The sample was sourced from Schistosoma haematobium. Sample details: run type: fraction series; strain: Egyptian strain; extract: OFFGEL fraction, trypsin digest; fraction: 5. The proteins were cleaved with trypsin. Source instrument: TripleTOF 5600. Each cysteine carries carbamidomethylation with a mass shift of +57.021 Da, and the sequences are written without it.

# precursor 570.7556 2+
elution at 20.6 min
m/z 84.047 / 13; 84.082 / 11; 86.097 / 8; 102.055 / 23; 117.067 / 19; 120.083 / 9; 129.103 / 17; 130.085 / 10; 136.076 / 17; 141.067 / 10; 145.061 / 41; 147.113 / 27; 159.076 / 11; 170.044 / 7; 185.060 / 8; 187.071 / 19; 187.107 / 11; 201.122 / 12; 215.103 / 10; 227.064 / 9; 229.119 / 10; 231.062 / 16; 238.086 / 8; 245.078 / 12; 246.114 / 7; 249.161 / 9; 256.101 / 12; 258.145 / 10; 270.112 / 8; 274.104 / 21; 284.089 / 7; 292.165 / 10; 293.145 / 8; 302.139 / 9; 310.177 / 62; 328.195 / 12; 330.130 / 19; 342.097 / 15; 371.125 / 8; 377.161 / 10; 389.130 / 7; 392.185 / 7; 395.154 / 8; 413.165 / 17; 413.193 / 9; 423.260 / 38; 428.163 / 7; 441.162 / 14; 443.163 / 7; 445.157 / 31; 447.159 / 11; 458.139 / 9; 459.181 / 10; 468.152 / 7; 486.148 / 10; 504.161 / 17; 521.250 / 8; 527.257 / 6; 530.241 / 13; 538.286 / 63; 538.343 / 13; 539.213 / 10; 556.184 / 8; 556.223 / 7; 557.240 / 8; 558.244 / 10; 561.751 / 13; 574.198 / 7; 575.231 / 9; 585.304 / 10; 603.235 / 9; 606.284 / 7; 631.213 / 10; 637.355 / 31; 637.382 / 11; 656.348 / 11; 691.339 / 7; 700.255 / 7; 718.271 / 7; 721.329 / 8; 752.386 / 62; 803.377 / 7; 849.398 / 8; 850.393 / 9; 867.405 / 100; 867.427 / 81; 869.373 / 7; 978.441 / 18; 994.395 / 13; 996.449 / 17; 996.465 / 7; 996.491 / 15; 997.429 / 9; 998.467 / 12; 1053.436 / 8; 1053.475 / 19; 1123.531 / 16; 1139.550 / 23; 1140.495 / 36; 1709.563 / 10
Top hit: SGEDDVDLYK
Match confidence: confident, 99%
Elemental formula: C48H73N11O21; Calculated monoisotopic mass: 1139.4982 Da; Error: -1.4 ppm; Backbone bonds with an ion: 9 of 9; Neutral mass: 1139.497 Da; Order taken from the database: none
Fragment assignments: 84.047 (Imm-E-H2O), 84.082 (Imm-K-NH3), 86.097 (Imm-L/I), 102.055 (Imm-E), 117.067 (a2), 129.103 (y1-H2O), 130.085 (y1-NH3), 136.076 (Imm-Y), 145.061 (b2), 147.113 (y1), 159.076 (int GE-CO), 187.071 (int GE), 187.107 (int DV-CO), 201.122 (int DL-CO), 215.103 (int DV), 227.064 (int ED-H2O), 229.119 (int DL), 231.062 (int DD), 245.078 (int ED), 274.104 (b3), 292.165 (y2-H2O), 293.145 (y2-NH3), 310.177 (y2), 330.130 (int DDV), 371.125 (b4-H2O), 389.130 (b4), 392.185 (int DLY), 423.260 (y3), 445.157 (int DDVD), 486.148 (b5-H2O), 504.161 (b5), 538.286 (y4), 561.751 (precursor-H2O++), 637.355 (y5), 752.386 (y6), 849.398 (y7-H2O), 850.393 (y7-NH3), 867.405 (y7), 978.441 (y8-H2O), 994.395 (b9), 996.449 (y8), 1053.475 (y9), 1140.495 (precursor)